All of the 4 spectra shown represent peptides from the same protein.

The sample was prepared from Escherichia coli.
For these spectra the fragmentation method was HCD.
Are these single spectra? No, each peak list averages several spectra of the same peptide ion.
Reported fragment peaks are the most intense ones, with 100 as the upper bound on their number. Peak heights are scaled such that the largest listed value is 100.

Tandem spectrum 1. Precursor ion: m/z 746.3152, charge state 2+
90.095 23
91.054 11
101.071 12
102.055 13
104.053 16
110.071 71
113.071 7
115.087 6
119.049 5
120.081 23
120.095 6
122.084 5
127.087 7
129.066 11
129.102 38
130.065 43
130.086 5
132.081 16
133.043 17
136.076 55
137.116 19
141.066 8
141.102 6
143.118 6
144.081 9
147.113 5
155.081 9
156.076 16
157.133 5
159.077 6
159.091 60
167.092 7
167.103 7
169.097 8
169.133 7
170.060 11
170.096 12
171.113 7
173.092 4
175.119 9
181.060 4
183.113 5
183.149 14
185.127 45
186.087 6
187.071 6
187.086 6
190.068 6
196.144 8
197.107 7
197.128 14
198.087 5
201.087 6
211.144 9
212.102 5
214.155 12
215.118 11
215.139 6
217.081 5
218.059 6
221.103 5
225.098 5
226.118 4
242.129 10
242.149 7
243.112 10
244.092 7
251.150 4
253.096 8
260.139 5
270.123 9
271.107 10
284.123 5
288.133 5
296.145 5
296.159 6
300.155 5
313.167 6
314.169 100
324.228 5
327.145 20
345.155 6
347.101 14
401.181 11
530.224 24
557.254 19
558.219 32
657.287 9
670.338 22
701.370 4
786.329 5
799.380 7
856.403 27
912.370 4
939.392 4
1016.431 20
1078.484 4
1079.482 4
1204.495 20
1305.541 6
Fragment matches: y1 185.127; y2 314.169; y5 557.254; y6 670.338; y7 799.380; y8 856.403; y9 1016.431; y11 1204.495; y12 1305.541; b2 288.133; b3 345.155; y2-H2O 296.159; b2-H2O 270.123; b3-H2O 327.145; a2 260.139; int LAG 242.149; int AGD 244.092; int GEL 300.155; int C[Carbamidomethyl]GE 347.101; immonium E 102.055; immonium M 104.053; immonium C(cam) 133.043; immonium W 159.091
Best match: WTGMC[Carbamidomethyl]GELAGDER[Label:13C(6)15N(4)] - 99%

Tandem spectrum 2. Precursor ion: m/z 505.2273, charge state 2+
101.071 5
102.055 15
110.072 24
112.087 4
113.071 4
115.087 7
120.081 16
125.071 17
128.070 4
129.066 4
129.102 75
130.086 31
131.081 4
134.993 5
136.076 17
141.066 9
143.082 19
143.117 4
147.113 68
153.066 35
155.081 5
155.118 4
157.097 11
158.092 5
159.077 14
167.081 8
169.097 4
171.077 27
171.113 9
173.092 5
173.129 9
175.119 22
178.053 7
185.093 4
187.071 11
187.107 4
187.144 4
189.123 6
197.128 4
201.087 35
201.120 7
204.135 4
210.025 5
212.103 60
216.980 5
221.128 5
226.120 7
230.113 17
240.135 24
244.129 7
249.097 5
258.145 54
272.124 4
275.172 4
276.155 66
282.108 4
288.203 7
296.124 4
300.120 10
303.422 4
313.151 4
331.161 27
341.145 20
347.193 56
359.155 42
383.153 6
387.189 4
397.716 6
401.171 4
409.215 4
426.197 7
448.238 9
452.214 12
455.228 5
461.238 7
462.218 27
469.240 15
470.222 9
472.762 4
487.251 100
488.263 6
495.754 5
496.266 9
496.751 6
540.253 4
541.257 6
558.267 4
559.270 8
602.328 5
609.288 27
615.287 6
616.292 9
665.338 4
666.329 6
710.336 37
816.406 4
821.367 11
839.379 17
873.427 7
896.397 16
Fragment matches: y1 147.113; y2 276.155; y4 462.218; y5 609.288; y6 710.336; y7 839.379; y8 896.397; b2 171.077; b3 300.120; b4 401.171; y1-H2O 129.102; y1-NH3 130.086; y2-H2O 258.145; y3-H2O 387.189; y7-H2O 821.367; b2-H2O 153.066; b3-H2O 282.108; b4-H2O 383.153; a2 143.082; a3 272.124; immonium E 102.055; immonium F 120.081
Best match: [Acetyl]-AGETFGEEK - 99%

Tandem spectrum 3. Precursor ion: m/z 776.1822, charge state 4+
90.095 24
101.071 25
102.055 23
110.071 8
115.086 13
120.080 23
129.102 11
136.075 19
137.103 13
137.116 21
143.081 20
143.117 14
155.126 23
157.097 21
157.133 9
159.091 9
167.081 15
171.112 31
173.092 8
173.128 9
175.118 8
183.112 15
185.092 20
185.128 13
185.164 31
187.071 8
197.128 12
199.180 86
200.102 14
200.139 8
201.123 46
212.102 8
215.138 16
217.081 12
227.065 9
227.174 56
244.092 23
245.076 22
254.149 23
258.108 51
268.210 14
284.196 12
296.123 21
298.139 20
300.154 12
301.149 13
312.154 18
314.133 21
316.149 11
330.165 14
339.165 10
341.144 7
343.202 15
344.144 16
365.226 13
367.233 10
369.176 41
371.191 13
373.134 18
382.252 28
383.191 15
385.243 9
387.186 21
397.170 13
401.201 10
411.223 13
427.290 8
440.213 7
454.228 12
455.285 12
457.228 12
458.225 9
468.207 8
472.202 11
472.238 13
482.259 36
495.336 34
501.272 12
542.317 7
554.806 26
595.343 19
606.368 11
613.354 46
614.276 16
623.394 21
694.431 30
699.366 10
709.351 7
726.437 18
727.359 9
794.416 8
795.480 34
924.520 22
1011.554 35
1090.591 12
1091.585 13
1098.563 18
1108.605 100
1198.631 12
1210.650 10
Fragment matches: y1 155.126; y2 268.210; y3 382.252; y4 495.336; y5 623.394; y6 694.431; y7 795.480; y8 924.520; y9 1011.554; y10 1108.605; y10++ 554.806; b2 227.174; b4 455.285; b5 542.317; b6 613.354; b7 726.437; b10 1098.563; y1-H2O 137.116; y3-NH3 365.226; y5-NH3 606.368; y10-H2O 1090.591; y10-NH3 1091.585; b6-H2O 595.343; a2 199.180; a4 427.290; int AAD 258.108; int LVA 284.196; int PSE-H2O 296.123; int DLS-H2O 298.139; int ADL 300.154; int TAQ 301.149; int DLT-H2O 312.154; int PSE 314.133; int DLS 316.149; int DLT 330.165; int DEV 344.144; int AADL 371.191; int QDE 373.134; int LSAI 385.243; int DLSA 387.186; int ADLT 401.201; int DEVI 457.228; int QDEV 472.202; int PSETAQ 614.276; immonium Q 101.071; immonium E 102.055
Best match: IIDLSAIQDEVILVAADLTPSETAQLNLK[Label:13C(6)15N(2)] - 99%

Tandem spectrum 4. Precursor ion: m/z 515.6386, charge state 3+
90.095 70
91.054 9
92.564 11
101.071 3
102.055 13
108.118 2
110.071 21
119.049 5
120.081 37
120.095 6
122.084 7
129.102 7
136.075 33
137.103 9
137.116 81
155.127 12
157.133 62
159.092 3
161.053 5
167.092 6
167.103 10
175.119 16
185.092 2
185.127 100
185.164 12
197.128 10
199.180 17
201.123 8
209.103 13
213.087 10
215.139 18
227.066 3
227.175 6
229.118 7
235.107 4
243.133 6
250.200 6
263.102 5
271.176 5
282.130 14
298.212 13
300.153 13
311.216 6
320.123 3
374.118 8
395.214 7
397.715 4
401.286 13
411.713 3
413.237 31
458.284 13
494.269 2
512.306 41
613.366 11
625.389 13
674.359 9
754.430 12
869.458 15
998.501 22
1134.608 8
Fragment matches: y2 300.153; y3 413.237; y4 512.306; y5 625.389; y6 754.430; y7 869.458; y8 998.501; y9 1134.608; b2 185.127; b3 298.212; a2 157.133; int EDE 374.118; int LK[Label:13C(6)15N(2)]ED 494.269; immonium E 102.055
Best match: ALLLK[Label:13C(6)15N(2)]EDEIVIDR[Label:13C(6)15N(4)] - 99%

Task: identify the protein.
Phosphoenolpyruvate-protein phosphotransferase (ptsI, P08839).

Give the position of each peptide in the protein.
ALLLKEDEIVIDR (16-28), AGETFGEEK (61-69), IIDLSAIQDEVILVAADLTPSETAQLNLK (146-174), WTGMCGELAGDER (498-510).

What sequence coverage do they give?
64 of 575 residues (11%).